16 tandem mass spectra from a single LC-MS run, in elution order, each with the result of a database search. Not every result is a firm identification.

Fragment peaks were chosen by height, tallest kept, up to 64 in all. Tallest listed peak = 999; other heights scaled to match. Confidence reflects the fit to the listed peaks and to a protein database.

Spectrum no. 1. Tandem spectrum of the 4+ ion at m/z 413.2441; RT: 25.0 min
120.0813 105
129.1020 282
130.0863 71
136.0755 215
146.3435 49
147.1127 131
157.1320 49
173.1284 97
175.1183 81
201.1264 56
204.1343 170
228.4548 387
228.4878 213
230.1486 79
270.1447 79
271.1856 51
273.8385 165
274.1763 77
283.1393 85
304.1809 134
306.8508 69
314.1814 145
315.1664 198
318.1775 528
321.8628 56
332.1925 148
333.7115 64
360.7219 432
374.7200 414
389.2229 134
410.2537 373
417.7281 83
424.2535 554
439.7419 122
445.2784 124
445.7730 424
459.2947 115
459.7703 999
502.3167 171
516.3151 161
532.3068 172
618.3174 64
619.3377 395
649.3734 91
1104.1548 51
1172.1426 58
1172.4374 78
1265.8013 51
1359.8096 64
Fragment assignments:
- y1-H2O, 129.10
- y1-NH3, 130.09
- y1, 147.11
- y2, 204.13
- b8^3, 306.85
- y3-H2O, 314.18
- y3-NH3, 315.17
- b5^2, 318.18
- y3, 332.19
- b6^2, 374.72
- b7^2, 424.25
- y4, 445.28
- b8^2, 459.77
- b9^2, 516.32
- y5, 532.31
- b5-NH3, 618.32
- y6, 619.34
Hits:
#1 RRQGHIVAISSIQGK, probability 99%
Chemical formula: C70H124N26O20; Backbone bonds with an ion: 10 of 14; From protein: Dehydrogenase/reductase SDR family member 7B (DHRS7B, Q6IAN0); Residues: 184-198

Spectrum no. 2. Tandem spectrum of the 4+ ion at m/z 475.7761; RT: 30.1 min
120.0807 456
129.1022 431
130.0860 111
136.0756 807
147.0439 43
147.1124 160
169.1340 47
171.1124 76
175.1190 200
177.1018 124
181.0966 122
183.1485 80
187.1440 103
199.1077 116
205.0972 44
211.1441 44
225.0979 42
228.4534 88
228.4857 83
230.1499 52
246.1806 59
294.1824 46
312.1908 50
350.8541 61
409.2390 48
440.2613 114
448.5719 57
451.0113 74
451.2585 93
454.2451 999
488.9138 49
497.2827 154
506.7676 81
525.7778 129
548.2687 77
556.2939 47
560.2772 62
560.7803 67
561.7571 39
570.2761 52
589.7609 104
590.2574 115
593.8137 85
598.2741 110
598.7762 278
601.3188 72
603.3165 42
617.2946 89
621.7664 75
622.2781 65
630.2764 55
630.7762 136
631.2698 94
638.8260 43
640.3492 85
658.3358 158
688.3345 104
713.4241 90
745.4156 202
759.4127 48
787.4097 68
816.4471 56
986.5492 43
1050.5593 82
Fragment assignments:
- a2, 169.13
- y1, 175.12
- y9^3, 350.85
- y4, 440.26
- y16^4, 451.01
- y16^4+i, 451.26
- y13^3, 497.28
- y9^2, 525.78
- y11^2, 640.35
- y13-CH4SO^2, 713.42
- y13^2, 745.42
- y7, 816.45
- y9-CH4SO, 986.55
- y9, 1050.56
Hits:
#1 VPTIPITKPHTM[+15.9949]KPAPR, probability 90%
Chemical formula: C86H146N24O22S; Backbone bonds with an ion: 7 of 16; From protein: Lysine-specific demethylase 2A (KDM2A, Q9Y2K7); Residues: 532-548

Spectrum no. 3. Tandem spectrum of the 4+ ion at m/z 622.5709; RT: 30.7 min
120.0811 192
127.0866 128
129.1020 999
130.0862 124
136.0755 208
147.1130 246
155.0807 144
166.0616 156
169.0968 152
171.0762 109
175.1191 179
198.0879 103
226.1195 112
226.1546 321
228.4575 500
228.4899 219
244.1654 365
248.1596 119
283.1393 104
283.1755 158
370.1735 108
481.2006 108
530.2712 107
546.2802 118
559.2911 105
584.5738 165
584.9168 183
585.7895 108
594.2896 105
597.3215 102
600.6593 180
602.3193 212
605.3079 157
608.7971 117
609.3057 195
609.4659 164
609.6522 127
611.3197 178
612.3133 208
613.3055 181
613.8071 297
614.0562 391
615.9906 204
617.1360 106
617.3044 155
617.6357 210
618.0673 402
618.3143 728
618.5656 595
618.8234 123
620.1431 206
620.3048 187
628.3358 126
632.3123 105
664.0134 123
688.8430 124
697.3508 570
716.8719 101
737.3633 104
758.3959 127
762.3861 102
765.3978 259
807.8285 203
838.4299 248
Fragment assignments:
- Imm-F, 120.08
- y1-H2O, 129.10
- y1-NH3, 130.09
- y1, 147.11
- b2-H2O, 198.09
- y2-H2O, 226.15
- y2, 244.17
- int(GPQ), 283.14
- int(KGP), 283.18
- b4, 370.17
- b5-NH3, 481.20
- y15^3, 559.29
- y5-NH3, 611.32
- y10^2, 613.31
- precursor-H2O^4, 618.07
- precursor-NH3^4, 618.31
- precursor-NH3^4+i, 618.57
- y5, 628.34
- y17^3, 664.01
- y12-NH3^2, 688.84
- y12^2, 697.35
- y6, 765.40
- y15^2, 838.43
Hits:
#1 QSGPQWKGPKPAFGQQHQQQPK, probability 90%
Chemical formula: C111H167N35O31; Backbone bonds with an ion: 9 of 21; From protein: YLP motif-containing protein 1 (YLPM1, P49750); Residues: 832-853

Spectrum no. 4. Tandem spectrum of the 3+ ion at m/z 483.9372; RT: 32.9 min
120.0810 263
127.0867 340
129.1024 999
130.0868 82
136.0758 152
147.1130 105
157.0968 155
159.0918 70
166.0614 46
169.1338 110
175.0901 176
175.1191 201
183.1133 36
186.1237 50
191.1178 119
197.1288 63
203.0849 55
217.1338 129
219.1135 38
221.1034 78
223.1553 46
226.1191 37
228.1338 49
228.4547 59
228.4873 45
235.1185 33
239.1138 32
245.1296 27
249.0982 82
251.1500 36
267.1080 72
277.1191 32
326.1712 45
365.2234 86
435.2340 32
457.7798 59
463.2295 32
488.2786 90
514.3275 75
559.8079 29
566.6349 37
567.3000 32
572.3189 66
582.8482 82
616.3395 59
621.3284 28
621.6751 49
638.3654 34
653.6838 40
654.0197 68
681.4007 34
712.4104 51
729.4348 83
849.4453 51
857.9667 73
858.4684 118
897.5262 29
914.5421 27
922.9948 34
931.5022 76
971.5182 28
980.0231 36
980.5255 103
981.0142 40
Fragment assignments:
- Imm-F, 120.08
- y1-H2O, 129.10
- y1-NH3, 130.09
- y1, 147.11
- a2, 191.12
- b2, 219.11
- y10^2, 559.81
- y6, 681.40
Hits:
#1 AFLTQAHLVGHQK, probability 90%
Chemical formula: C66H104N20O17; Backbone bonds with an ion: 4 of 12

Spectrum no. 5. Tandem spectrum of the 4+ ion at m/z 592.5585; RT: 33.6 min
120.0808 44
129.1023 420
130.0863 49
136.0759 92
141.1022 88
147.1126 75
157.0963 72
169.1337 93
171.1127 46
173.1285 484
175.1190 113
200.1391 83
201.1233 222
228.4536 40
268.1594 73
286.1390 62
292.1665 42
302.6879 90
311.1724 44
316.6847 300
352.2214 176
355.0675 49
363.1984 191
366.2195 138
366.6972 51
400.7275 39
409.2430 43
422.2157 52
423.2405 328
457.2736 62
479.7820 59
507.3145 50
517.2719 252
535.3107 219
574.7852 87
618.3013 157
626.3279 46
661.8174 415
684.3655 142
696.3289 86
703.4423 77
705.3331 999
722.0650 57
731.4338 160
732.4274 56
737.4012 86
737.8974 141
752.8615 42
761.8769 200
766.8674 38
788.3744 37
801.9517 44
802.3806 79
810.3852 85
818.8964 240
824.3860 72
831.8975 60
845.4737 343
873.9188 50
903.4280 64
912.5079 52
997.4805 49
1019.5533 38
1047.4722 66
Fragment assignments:
- int(IS-CO), 173.13
- y1, 175.12
- int(IS), 201.12
- b5^2, 268.16
- int(PVN), 311.17
- b6^2, 316.68
- y3, 363.20
- b7^2, 366.22
- b8^2, 423.24
- b9^2, 479.78
- a5, 507.31
- y9^2, 517.27
- b5, 535.31
- y10^2, 574.79
- y11^2, 618.30
- y12^2, 661.82
- y13-H2O^2, 696.33
- y13^2, 705.33
- b7, 731.43
- y14^2, 761.88
- y7-NH3, 802.38
- y15-NH3^2, 810.39
- y15^2, 818.90
- b8, 845.47
- y8-NH3, 903.43
Hits:
#1 LHRGAPVNISSSDLTGRQDTSR, probability 99%
Chemical formula: C96H163N35O35; Backbone bonds with an ion: 11 of 21; From protein: Casein kinase I isoform delta (CSNK1D, P48730); Residues: 373-394

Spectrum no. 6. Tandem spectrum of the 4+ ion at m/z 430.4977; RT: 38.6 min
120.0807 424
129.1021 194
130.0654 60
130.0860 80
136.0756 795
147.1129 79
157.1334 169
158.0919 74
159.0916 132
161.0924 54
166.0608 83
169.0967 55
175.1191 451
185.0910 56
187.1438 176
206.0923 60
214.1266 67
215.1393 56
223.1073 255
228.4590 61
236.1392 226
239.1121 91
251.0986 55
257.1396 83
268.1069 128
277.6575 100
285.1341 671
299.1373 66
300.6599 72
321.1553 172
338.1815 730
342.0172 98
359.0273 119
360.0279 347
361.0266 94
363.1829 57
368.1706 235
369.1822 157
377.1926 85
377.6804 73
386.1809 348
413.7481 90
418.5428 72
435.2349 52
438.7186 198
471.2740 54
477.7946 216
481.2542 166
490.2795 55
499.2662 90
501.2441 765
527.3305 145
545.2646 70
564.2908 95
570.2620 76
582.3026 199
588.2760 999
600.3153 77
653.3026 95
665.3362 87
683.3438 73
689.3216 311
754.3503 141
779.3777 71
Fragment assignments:
- y1-H2O, 129.10
- y1-NH3, 130.09
- Imm-Y, 136.08
- y1, 147.11
- Imm-W, 159.09
- y8^2, 477.79
- b8-NH3^2, 481.25
- y9^2, 527.33
Hits:
#1 KTYSWVGRPLLDRK, probability 60%
Probable second peptide in the scan: FHTITTSYYR (3+), giving y1 175.12, b2 285.13, y2 338.18, b3 386.18, b4 499.27, y3 501.24, y4 588.28, b5 600.32, y5 689.32

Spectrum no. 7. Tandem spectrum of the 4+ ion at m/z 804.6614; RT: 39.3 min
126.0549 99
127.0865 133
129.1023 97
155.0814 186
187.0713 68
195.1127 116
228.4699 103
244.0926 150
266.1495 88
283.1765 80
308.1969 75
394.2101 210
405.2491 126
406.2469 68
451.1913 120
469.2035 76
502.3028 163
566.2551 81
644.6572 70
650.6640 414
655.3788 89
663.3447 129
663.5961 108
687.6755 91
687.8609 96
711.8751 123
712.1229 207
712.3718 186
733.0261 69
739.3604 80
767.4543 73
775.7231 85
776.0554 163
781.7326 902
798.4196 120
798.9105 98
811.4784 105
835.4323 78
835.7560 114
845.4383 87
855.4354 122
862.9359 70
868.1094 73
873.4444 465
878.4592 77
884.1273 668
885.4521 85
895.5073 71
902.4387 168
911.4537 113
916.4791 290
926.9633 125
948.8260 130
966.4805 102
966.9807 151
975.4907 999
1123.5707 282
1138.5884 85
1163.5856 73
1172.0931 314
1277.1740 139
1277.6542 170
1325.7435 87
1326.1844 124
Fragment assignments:
- int(GP-CO), 127.09
- y1-H2O, 129.10
- int(GP), 155.08
- b2, 187.07
- int(PP), 195.11
- b3, 244.09
- int(PPA), 266.15
- int(PPL), 308.20
- int(PPAQ), 394.21
- int(PPPL), 405.25
- y7^2, 406.25
- b6-H2O, 451.19
- b6, 469.20
- int(PPPPL), 502.30
- b7, 566.26
- y20^3, 650.66
- y6, 655.38
- y24^3, 781.73
- y16^2, 798.42
- y7, 811.48
- b10-H2O, 855.44
- y17^2, 862.94
- b10, 873.44
- y27^3, 884.13
- y28^3, 916.48
- y19^2, 926.96
- y29^3, 948.83
- y20-H2O^2, 966.48
- y20-NH3^2, 966.98
- y20^2, 975.49
- y23^2, 1123.57
- b13, 1138.59
- y24-NH3^2, 1163.59
- y24^2, 1172.09
- y26^2, 1277.17
Hits:
#1 GEGAGPPPPLPPAQPGAEGGGDRGLGDRPAPKDK, probability 90%
Chemical formula: C138H219N43O46; Backbone bonds with an ion: 15 of 33

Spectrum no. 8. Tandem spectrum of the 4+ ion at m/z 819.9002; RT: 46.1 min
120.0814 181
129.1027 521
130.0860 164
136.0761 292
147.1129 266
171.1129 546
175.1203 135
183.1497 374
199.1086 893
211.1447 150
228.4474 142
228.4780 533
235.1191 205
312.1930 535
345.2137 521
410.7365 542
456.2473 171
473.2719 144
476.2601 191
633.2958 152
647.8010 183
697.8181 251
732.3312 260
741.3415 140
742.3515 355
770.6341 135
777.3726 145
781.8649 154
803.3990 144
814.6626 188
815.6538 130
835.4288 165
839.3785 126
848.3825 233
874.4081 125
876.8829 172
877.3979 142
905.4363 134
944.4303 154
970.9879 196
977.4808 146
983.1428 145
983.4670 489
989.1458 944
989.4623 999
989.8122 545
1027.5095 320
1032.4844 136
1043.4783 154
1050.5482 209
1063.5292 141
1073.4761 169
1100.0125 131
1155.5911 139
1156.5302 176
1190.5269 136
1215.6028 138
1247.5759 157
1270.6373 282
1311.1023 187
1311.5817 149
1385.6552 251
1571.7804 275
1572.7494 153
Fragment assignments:
- y1-H2O, 129.10
- y1-NH3, 130.09
- Imm-Y, 136.08
- y1, 147.11
- a2, 171.11
- int(PL-CO), 183.15
- b2, 199.11
- int(PL), 211.14
- int(PH), 235.12
- b3, 312.19
- y3, 345.21
- y7^2, 410.74
- y4-NH3, 456.25
- y4, 473.27
- int(PHIQ), 476.26
- y14-H2O^2, 777.37
- precursor-NH3^4, 815.65
- b8-NH3, 835.43
- y16^2, 905.44
- y26^3, 989.15
- b19^2, 1032.48
- y9, 1050.55
- y11, 1270.64
- y12, 1385.66
- y14, 1571.78
Hits:
#1 TPLPTVNERDTENHTSVDGYTEPHIQPTK, probability 90%
Chemical formula: C140H218N40O51; Backbone bonds with an ion: 12 of 28; From protein: Serine/threonine-protein kinase MARK1 (MARK1, Q9P0L2); Residues: 5-33

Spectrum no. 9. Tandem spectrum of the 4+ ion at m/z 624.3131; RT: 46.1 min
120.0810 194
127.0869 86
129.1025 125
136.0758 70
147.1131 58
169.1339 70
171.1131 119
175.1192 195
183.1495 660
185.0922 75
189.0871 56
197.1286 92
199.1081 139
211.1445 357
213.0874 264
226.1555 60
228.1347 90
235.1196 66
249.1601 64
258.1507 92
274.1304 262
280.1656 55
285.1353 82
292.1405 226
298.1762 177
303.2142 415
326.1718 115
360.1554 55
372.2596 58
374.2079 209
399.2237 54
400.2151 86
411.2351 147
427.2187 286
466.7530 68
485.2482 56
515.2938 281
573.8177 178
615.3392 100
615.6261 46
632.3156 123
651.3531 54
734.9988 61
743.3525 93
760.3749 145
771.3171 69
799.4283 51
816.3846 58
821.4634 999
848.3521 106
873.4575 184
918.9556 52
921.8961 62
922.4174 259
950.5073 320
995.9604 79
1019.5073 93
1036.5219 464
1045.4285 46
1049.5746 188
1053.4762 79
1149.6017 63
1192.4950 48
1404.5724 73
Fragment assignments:
- Imm-F, 120.08
- y1-H2O, 129.10
- y1, 147.11
- b3, 228.13
- y3, 372.26
- y12^2, 651.35
- y17^2, 918.96
- b21-NH3^2, 1053.48
Hits:
#1 GGLLTSEEDSGFSTSPKDNSLPKK, probability 60%

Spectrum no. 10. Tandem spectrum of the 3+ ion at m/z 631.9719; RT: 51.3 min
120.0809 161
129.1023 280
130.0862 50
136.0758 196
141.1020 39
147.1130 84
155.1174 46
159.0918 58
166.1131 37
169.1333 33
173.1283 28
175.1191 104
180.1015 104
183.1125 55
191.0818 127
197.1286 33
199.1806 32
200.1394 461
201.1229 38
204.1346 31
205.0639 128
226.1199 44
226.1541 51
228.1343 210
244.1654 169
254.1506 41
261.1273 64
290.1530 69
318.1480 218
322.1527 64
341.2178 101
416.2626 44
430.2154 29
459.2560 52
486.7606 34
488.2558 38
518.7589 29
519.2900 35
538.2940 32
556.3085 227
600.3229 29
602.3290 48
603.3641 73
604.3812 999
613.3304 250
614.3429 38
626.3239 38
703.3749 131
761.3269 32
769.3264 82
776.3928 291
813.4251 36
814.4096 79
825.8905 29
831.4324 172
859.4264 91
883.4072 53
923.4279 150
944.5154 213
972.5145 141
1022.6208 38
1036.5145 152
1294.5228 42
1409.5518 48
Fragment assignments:
- Imm-F, 120.08
- y1-H2O, 129.10
- y1-NH3, 130.09
- y1, 147.11
- b2-H2O, 226.12
- y2-H2O, 226.15
- y2, 244.17
- b13^2, 769.33
- y15^2, 883.41
Hits:
#1 KDGEMDRNFDTLDLPK, probability 90%
Chemical formula: C80H128N22O29S; Backbone bonds with an ion: 4 of 15; From protein: Splicing regulator ARVCF (ARVCF, O00192); Residues: 632-647
Probable second peptide in the scan: NILM[+15.9949]YGPPGTGK (2+), giving y2 204.13, b2 228.13, b3 341.22, y5 459.26, b4 488.26, y6 556.31, y7 613.33, y8 776.39, y9 923.43, y10 1036.51

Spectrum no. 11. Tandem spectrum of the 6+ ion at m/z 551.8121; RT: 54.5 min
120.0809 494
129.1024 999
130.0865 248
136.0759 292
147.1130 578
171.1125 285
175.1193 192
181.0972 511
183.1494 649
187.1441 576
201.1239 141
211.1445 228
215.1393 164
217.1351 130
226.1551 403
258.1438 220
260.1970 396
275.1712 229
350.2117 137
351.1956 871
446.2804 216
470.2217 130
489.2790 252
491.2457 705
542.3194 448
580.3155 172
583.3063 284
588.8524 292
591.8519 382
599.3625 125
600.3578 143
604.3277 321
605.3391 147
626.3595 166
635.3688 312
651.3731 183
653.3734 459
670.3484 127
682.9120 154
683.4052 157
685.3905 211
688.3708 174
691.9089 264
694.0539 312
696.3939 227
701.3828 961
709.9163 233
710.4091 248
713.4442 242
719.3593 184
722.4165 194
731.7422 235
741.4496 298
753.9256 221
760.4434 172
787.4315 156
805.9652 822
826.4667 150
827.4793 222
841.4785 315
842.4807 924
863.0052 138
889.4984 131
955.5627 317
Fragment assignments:
- y1-H2O, 129.10
- y1-NH3, 130.09
- y1, 147.11
- b2, 171.11
- int(PL-CO), 183.15
- int(SI), 201.12
- int(PL), 211.14
- int(PK), 226.16
- y2-NH3, 258.14
- y2, 275.17
- y6^2, 351.20
- int(EPKD), 470.22
- y4, 491.25
- b10^2, 542.32
- int(PKDEI), 583.31
- b11^2, 591.85
- y5, 604.33
- y11-NH3^2, 605.34
- b12-H2O^2, 626.36
- b12^2, 635.37
- b13-H2O^2, 682.91
- b13-NH3^2, 683.41
- b13^2, 691.91
- b19^3, 694.05
- int(PKDEIL), 696.39
- y6, 701.38
- b20^3, 731.74
- b14^2, 741.45
- y21^3, 787.43
- b15^2, 805.97
Hits:
#1 IGPKKPLPDHVSIVEPKDEILPTTPISEQK, probability 99%
Chemical formula: C150H249N37O46; Backbone bonds with an ion: 15 of 29; From protein: Small ribosomal subunit protein uS3 (RPS3, P23396); Residues: 198-227

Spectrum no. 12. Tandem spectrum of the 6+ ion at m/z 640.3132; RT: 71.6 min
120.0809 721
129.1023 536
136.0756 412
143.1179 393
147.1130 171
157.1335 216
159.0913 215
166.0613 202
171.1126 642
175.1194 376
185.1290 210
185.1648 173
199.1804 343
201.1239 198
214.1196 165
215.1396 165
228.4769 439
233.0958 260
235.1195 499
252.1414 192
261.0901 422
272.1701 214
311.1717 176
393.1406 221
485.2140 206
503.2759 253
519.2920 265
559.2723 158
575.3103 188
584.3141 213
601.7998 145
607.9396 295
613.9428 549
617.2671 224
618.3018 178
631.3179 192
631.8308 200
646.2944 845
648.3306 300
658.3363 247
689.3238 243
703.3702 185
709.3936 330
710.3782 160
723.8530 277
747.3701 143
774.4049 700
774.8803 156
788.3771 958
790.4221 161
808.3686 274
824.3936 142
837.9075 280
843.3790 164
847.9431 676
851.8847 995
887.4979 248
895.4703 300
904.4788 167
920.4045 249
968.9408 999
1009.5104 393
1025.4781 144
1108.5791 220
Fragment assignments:
- Imm-W, 159.09
- y1, 175.12
- a2, 233.10
- y4^2, 252.14
- b2, 261.09
- y2, 272.17
- y4, 503.28
- b10^2, 559.27
- y15^3, 613.94
- y5, 618.30
- y16^3, 646.29
- b13^2, 723.85
- b14^2, 788.38
- y13^2, 808.37
- b15^2, 837.91
- y7-H2O, 843.38
- y14^2, 851.88
- y15^2, 920.40
- y16^2, 968.94
- y17^2, 1025.48
Hits:
#1 MEIVDHALHALTDEVIIPHSGWEREPNEDCKPR, probability 90%
Chemical formula: C166H258N48O53S2; Backbone bonds with an ion: 14 of 32; From protein: Catenin delta-1 (CTNND1, O60716); Residues: 487-519

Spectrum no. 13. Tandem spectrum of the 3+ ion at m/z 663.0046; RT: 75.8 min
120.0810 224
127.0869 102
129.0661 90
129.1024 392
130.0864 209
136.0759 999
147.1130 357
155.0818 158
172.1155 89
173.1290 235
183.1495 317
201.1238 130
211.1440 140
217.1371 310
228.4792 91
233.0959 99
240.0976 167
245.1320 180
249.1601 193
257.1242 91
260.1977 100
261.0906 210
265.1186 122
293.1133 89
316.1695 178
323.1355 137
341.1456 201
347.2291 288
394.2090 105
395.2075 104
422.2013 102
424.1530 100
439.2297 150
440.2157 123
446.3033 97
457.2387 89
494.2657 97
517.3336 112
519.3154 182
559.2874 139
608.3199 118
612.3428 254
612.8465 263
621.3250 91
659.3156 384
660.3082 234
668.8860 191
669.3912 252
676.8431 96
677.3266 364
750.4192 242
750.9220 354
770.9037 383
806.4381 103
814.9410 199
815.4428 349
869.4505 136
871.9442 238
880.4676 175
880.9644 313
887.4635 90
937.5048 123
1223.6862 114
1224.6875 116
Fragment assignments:
- a2, 217.14
- b2, 245.13
- b3, 316.17
- y8^2, 494.27
- y10^2, 608.32
- y13^2, 770.90
- y7-NH3, 869.45
- y15^2, 871.94
Hits:
#1 MLAMPIDLDTLSPEERR, probability 90%
Chemical formula: C84H143N23O28S2; Backbone bonds with an ion: 5 of 16; From protein: Large ribosomal subunit protein mL55 (MRPL55, Q7Z7F7); Residues: 74-90

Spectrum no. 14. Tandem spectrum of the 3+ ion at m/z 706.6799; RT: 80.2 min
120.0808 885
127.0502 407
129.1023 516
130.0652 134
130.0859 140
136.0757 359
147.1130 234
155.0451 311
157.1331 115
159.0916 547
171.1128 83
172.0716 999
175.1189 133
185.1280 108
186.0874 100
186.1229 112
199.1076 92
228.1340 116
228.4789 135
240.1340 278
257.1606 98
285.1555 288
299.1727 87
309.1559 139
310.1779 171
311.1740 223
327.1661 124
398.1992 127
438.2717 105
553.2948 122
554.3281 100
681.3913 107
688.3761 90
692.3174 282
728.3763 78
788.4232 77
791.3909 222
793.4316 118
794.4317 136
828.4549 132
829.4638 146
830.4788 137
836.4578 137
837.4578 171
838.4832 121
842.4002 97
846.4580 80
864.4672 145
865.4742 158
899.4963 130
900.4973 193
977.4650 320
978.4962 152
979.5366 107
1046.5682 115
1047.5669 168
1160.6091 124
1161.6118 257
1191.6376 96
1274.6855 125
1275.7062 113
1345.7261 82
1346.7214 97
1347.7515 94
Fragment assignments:
- Imm-W, 159.09
- y1, 175.12
- y2-NH3, 257.16
- y6, 692.32
- y7, 791.39
- b8, 842.40
- y8, 977.47
Hits:
#1 NPLSTSNQWLWVSDDTVR, probability 90%
Chemical formula: C93H140N26O31; Backbone bonds with an ion: 5 of 17; From protein: Ubiquitin carboxyl-terminal hydrolase 30 (USP30, Q70CQ3); Residues: 465-482

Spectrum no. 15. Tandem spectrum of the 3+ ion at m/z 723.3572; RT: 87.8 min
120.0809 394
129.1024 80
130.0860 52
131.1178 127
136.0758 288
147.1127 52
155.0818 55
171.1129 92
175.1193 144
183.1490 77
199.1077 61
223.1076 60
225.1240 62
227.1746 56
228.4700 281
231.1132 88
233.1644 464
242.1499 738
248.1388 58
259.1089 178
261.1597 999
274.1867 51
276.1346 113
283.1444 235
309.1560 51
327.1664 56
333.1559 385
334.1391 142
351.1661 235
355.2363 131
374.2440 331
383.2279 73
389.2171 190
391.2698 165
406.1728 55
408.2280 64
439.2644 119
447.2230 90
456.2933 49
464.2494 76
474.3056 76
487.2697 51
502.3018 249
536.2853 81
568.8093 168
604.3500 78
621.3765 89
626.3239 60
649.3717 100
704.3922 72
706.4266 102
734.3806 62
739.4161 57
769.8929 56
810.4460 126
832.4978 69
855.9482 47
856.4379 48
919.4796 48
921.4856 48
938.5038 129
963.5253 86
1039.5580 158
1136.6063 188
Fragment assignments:
- Imm-F, 120.08
- y1, 175.12
- y7-NH3^2, 408.23
- y6, 704.39
- y12^2, 734.38
- y13^2, 769.89
- y7, 832.50
- y15^2, 855.95
- y8, 963.53
Hits:
#1 QAEETAAFEEVMKDLSLTR, probability 90%
Chemical formula: C92H150N24O34S; Backbone bonds with an ion: 7 of 18; From protein: CREB-regulated transcription coactivator 1 (CRTC1, Q6UUV9); Residues: 21-39

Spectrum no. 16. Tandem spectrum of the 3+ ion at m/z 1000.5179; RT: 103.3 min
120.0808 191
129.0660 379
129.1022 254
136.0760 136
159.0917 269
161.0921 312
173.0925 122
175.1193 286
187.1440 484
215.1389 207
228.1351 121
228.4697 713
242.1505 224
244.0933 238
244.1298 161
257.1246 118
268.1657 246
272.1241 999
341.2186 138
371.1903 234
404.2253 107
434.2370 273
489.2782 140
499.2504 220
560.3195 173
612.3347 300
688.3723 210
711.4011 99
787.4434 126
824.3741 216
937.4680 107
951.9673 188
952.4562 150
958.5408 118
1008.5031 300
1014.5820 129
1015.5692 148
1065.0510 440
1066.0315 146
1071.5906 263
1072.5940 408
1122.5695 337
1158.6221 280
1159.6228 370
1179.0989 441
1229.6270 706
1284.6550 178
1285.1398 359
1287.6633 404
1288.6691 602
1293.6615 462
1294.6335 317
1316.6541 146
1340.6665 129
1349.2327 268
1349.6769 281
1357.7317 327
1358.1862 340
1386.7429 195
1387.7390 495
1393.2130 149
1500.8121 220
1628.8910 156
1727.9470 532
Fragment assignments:
- Imm-F, 120.08
- b2, 173.09
- y1, 175.12
- b3-H2O, 268.17
- y4, 434.24
- y8, 824.37
- y9, 937.47
- y17^2, 951.97
- y18^2, 1008.50
- y19^2, 1065.05
- y20^2, 1122.57
- y21^2, 1179.10
- y22^2, 1229.63
- y23-H2O^2, 1284.66
- y23-NH3^2, 1285.14
- y23^2, 1293.66
Hits:
#1 ATIQQTLDILFLREGSEFLSSTDASTR, probability 90%
Chemical formula: C130H211N35O46; Backbone bonds with an ion: 12 of 26; From protein: WD repeat-containing protein 25 (WDR25, Q64LD2); Residues: 374-400

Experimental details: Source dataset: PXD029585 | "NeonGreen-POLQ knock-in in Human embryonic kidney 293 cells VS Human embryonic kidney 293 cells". The biological source of the sample is Homo sapiens. Recorded for this sample: strain: HEK-293T; material: nuclear extract; extract: mNeonGreen-Trap immunoprecipitation. enzyme=trypsin. Precursors were fragmented using HCD; instrument: Orbitrap Exploris 480.